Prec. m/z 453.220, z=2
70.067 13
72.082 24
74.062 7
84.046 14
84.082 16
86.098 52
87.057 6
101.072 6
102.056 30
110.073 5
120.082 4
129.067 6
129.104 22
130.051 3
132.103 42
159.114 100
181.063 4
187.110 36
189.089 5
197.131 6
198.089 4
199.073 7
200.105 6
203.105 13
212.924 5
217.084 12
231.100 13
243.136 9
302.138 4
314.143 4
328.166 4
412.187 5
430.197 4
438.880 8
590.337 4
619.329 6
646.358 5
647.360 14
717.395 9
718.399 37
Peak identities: 86.098 [imm(L/I)]; 132.103 [y1]; 102.056 [imm(E)]; 84.046 [imm(E-H2O)]; 231.100 [b2]; 203.105 [a2]; 243.136 [y2-H2O]; 74.062 [a1]; 101.072 [imm(Q)]; 200.105 [internal AGA]; 412.187 [b5-H2O]; 430.197 [b5]; 302.138 [b3]; 328.166 [internal AGAQ]
Plausible peptides:
  TEAGAQSEL (prob. 0.99)
Calculated monoisotopic mass: 904.4138 Da; Bond coverage: 4 of 8; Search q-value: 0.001; Protein match: Protein disulfide-isomerase A6 (PDIA6, Q15084); Protein positions: 337-345; Species: Homo sapiens; Precursor neutral mass: 904.425 Da; Residues the ladder does not order: T1-E2, G4-A5, Q6-E8

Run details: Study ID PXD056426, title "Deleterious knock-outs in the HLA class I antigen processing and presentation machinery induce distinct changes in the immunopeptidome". The material is from Homo sapiens. Sample details: strain: HAP1; material: cultured cells; extract: HLA class I immunopeptides (W6/32 immunoprecipitation). The samples were not digested with a protease. Recorded with HCD fragmentation (instrument: Q Exactive HF).